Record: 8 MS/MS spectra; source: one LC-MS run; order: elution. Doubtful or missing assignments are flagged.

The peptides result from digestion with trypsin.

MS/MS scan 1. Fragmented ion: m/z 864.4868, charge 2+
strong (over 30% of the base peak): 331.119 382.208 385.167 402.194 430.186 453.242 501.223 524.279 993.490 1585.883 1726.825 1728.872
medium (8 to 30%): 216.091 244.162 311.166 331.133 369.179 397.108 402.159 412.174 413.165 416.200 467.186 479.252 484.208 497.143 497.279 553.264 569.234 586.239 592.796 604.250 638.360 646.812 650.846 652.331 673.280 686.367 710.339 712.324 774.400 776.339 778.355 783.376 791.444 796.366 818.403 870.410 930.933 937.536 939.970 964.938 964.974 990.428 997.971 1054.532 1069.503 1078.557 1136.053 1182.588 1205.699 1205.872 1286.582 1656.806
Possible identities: unidentified

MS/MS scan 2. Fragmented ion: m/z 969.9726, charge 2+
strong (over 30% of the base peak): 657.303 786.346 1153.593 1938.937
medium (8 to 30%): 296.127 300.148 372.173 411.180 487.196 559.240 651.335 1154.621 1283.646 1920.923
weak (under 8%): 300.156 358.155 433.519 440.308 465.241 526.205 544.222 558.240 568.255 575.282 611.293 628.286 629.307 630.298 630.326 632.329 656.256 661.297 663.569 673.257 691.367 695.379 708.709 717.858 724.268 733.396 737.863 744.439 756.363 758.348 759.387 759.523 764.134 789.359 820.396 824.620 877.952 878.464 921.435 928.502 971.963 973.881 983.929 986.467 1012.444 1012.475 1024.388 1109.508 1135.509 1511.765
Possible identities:
- ADIEEVEPEPSLGNGGLGR (prob. 0.45)
Explained peaks: precursor at 1938.937 | b6 at 657.303 | b7 at 786.346 | y12 at 1153.593 | b4-H2O at 411.180 | int(IEE) at 372.173 | b5 at 558.240 | b9 at 1012.444 | y16++ at 820.396 | y7 at 630.326 | b3 at 300.156 | b10 at 1109.508 | y14++ at 691.367

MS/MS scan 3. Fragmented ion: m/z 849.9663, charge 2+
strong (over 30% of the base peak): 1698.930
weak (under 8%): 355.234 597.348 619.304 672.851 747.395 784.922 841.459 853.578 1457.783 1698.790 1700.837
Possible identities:
- IQLE(me)LNQVKSEIDR (prob. 0.40)
Explained peaks: precursor at 1698.930 | y12 at 1457.783 | y6 at 747.395 | y5 at 619.304 | b3 at 355.234 | y11++ at 672.851 | y13-NH3++ at 784.922 | precursor-NH3++ at 841.459

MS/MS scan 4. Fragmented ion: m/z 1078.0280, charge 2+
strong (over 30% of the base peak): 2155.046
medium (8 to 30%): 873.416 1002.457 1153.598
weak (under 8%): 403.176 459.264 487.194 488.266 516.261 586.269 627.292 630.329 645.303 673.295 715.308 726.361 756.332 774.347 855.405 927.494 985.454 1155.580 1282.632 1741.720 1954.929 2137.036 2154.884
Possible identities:
- ALADIEEQEPEPSLGNGGLGR selected as M+3 (prob. 0.90)
Explained peaks: y12 at 1153.598 | y10 at 927.494 | y7 at 630.329 | y5 at 459.264 | y13 at 1282.632

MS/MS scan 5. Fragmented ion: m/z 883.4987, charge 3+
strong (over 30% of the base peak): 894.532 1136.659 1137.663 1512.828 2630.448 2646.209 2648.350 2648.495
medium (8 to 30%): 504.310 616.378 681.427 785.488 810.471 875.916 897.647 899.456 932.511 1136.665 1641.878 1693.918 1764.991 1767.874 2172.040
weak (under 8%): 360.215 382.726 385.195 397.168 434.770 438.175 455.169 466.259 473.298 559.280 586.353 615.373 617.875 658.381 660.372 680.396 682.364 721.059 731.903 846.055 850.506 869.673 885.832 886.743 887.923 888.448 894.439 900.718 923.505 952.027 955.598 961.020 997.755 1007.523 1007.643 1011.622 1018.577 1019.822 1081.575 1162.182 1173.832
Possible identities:
- (cam)-GVLKPGATIIEPTSGNTGIGLAAIAAAK (prob. 0.30)
Explained peaks: y17 at 1512.828 | b9 at 894.532 | precursor at 2648.495 | b11 at 1136.665 | y18 at 1641.878 | b17 at 1693.918 | y9 at 785.488 | b10++ at 504.310 | b19++ at 932.511 | y11 at 955.598 | b10 at 1007.643 | b8-NH3++ at 382.726 | y7 at 615.373 | b20++ at 961.020 | b19-H2O++ at 923.505 | b7 at 680.396 | b20-H2O++ at 952.027

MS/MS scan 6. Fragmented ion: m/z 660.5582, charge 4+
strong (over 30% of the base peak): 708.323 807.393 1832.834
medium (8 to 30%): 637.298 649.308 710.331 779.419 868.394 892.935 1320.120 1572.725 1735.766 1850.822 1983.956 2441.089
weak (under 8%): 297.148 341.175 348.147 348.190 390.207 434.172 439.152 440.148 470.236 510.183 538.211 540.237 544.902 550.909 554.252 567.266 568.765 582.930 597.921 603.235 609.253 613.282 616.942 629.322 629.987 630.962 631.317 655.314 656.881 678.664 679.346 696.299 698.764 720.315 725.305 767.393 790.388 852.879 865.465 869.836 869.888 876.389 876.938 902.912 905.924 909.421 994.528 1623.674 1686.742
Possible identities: unassigned

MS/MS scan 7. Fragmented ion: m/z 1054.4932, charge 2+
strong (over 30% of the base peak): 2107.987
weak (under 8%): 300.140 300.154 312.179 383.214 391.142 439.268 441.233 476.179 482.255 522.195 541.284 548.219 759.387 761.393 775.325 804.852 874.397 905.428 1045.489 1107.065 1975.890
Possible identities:
- DLASLC(cam)DVFVNDAFGTAHR (prob. 0.90)
Explained peaks: precursor at 2107.987 | b8 at 874.397 | b7 at 775.325 | b5-H2O at 482.255 | y2 at 312.179 | b3 at 300.154 | y3 at 383.214 | precursor-H2O++ at 1045.489 | y7 at 759.387 | y14++ at 804.852 | y5 at 541.284

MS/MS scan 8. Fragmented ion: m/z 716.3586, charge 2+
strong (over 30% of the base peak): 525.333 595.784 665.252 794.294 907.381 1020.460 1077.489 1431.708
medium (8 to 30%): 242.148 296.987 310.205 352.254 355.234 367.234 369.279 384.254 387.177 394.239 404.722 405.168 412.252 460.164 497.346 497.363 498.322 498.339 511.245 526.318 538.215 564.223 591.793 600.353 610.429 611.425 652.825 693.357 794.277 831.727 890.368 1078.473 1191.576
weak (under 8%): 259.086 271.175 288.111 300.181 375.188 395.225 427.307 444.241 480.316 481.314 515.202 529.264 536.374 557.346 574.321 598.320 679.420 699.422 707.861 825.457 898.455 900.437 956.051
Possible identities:
- AGLLGLLEEMRDD (prob. 0.99)
Explained peaks: precursor at 1431.708 | y10++ at 595.784 | y7 at 907.381 | y8 at 1020.460 | y6 at 794.294 | y9 at 1077.489 | y5 at 665.252 | b6 at 525.333 | b5 at 412.252 | y3 at 405.168 | b3 at 242.148 | b4 at 355.234 | b5-H2O at 394.239